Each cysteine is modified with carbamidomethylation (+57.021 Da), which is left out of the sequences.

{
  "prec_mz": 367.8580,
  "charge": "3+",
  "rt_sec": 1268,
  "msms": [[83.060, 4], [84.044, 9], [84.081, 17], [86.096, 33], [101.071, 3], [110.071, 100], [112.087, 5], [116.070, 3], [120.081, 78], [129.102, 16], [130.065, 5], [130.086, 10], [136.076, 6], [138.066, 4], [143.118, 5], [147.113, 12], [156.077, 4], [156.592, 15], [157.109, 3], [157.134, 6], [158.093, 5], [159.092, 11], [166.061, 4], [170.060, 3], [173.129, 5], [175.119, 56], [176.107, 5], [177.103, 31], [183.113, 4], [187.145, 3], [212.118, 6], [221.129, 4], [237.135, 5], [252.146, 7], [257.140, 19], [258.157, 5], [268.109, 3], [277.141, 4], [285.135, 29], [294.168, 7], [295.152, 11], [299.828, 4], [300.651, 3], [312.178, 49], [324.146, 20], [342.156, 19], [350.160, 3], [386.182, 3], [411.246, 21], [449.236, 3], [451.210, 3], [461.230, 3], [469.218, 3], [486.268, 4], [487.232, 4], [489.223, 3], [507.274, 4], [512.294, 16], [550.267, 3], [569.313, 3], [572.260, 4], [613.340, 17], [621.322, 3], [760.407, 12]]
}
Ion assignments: 110.071: imm(H) | 120.081: imm(F) | 175.119: y1+ | 312.178: y2+ | 177.103: a2+ | 285.135: int FH | 411.246: y3+ | 324.146: b3-H2O+ | 257.140: int FH-CO | 342.156: b3+ | 613.340: y5+ | 512.294: y4+ | 156.592: y2++ | 760.407: y6+ | 295.152: y2-NH3+ | 294.168: y2-H2O+ | 158.093: y1-NH3+ | 237.135: int VH | 112.087: imm(R-NH3) | 572.260: b5-H2O+ | 299.828: y7+++ | 487.232: int HFTT | 489.223: b4+ | 386.182: int HFT | 449.236: y7++ | 461.230: a4+ | 157.109: y1-H2O+
Suggested sequence: GFHFTTVHR
Estimated probability: 99%
Also possible: nothing close
Formula: C51H72N16O12
Calculated monoisotopic mass: 1100.5516 Da
Mass error: +0.6 ppm
Protein: Rhoptry neck protein RON8 (RON8, S8F1T4)
Protein positions: 614-622
Species: Toxoplasma gondii
Order not shown by the fragments: G1-F2

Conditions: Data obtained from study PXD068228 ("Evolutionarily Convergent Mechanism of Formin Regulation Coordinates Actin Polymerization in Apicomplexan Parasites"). Species of origin: Toxoplasma gondii ME49. The study asks how formin 1 (FRM1) in Toxoplasma gondii is positioned at the parasite apex and regulated during the switch from intracellular replication to motility. Proteins bound to beads, likely co-purifying with FRM1, were identified by mass spectrometry; this revealed a complex with a protein methyltransferase. The sample: strain: ME49; extract: in-gel tryptic digest. The peptides result from digestion with trypsin. Run on Orbitrap Eclipse.